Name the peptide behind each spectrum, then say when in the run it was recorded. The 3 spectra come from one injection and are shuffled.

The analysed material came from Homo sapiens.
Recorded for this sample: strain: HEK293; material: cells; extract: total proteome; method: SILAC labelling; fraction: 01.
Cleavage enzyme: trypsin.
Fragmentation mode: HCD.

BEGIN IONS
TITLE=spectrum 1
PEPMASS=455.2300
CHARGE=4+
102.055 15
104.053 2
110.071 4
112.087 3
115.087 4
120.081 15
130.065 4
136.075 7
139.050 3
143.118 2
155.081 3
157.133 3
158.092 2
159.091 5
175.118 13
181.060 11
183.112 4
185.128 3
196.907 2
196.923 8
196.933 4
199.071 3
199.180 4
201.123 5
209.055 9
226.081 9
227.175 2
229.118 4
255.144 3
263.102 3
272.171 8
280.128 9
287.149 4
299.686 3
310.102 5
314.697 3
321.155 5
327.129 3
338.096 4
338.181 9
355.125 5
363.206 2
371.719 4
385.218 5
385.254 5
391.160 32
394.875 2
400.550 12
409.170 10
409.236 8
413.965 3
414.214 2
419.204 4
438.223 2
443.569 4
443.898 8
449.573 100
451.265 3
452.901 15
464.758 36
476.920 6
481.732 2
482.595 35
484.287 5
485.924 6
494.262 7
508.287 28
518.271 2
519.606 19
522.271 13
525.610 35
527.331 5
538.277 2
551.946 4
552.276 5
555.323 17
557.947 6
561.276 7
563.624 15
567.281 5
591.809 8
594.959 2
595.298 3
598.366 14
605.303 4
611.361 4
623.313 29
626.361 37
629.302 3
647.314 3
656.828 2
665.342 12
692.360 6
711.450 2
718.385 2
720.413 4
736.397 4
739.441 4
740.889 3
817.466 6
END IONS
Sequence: ENEVFRDWNSRIPR (prob. 99%)
Fragment annotation:
a1	102.055
imm R-NH3	112.087
imm F	120.081
y1-NH3	158.092
imm W	159.091
y1	175.118
internal EV-CO	201.123
b2-H2O	226.081
internal EV	229.118
y2-NH3	255.144
y2	272.171
y5++	314.697
b3-H2O	355.125
y6-NH3++	363.206
y6++	371.719
y3	385.254
y9+++	400.550
internal FRD	419.204
y10+++	449.573
y7++	464.758
y11+++	482.595
internal VFRD	518.271
y8++	522.271
y12+++	525.610
y13+++	563.624
y9-NH3++	591.809
y5-NH3	611.361
y10-NH3++	665.342
Eluted at 43.1 min

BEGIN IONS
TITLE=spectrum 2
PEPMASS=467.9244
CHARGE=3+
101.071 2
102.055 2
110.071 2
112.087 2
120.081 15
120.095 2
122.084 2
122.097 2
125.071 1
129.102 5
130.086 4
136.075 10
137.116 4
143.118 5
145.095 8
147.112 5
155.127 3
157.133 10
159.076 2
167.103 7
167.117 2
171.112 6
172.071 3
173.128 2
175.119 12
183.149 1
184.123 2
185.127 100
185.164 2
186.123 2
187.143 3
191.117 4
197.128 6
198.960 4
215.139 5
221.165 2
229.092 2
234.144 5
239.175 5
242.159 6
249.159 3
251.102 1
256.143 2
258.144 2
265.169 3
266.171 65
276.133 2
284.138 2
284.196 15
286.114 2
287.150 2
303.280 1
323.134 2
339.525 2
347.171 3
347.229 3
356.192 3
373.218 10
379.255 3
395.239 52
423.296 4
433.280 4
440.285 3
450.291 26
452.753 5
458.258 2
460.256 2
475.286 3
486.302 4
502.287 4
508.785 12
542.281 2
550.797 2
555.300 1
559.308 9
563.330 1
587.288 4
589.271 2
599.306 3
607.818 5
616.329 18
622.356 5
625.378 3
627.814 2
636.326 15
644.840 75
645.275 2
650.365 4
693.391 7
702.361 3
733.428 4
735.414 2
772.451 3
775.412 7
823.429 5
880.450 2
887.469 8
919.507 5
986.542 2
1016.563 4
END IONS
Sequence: LGNNVDFRIPTR (prob. 99%)
Fragment annotation:
imm R-NH3	112.087
imm F	120.081
a2	143.118
b2	171.112
y1	175.119
internal GNN	286.114
y3-NH3	356.192
y3	373.218
y6++	395.239
y7++	452.753
y4	486.302
y8++	502.287
y9-NH3++	550.797
y9++	559.308
y10-NH3++	607.818
y10++	616.329
y5-NH3	625.378
y11-NH3++	636.326
y11++	644.840
y6-NH3	772.451
y7-NH3	887.469
y8-NH3	986.542
Eluted at 39.2 min

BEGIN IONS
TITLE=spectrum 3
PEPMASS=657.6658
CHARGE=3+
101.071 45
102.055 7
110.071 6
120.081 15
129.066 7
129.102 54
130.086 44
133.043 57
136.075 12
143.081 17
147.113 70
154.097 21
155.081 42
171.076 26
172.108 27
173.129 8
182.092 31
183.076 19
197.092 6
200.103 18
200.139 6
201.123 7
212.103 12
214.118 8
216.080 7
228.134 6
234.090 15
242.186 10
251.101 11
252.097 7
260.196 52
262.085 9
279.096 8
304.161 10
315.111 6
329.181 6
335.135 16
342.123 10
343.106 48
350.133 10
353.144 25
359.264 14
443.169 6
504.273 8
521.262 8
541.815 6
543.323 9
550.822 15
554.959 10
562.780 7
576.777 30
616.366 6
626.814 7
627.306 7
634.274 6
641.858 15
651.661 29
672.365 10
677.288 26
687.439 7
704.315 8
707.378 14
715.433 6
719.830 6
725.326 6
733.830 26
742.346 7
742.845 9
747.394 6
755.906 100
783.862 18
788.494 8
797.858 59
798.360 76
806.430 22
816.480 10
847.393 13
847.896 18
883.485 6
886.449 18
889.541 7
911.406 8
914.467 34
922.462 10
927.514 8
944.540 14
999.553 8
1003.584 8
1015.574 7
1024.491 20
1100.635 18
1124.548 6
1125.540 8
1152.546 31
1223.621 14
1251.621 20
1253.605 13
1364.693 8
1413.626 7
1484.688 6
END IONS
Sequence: QAC[+57.0215]TPMFREYSLQVLK (prob. 99%)
Fragment annotation:
a1	101.071
imm E	102.055
imm F	120.081
y1-H2O	129.102
y1-NH3	130.086
imm C(cam)	133.043
imm Y	136.075
y1	147.113
a2	172.108
internal SL-CO	173.129
b2-H2O	182.092
b2-NH3	183.076
b2	200.103
internal QV-CO	200.139
internal SL	201.123
internal QV	228.134
internal C[+57.0215]T-CO	234.090
y2-H2O	242.186
internal YS	251.101
y2	260.196
internal C[+57.0215]T	262.085
internal SLQ	329.181
b3-H2O	342.123
b3-NH3	343.106
y3	359.264
b4-H2O	443.169
y10++	641.858
precursor-H2O+++	651.661
b11-H2O++	677.288
y6	687.439
y11++	707.378
b12-H2O++	733.830
y12-NH3++	747.394
y12++	755.906
b13-H2O++	797.858
b13-H2O++ 13C	798.360
y13++	806.430
b14-H2O++	847.393
b14-H2O++ 13C	847.896
y14++	886.449
Eluted at 53.7 min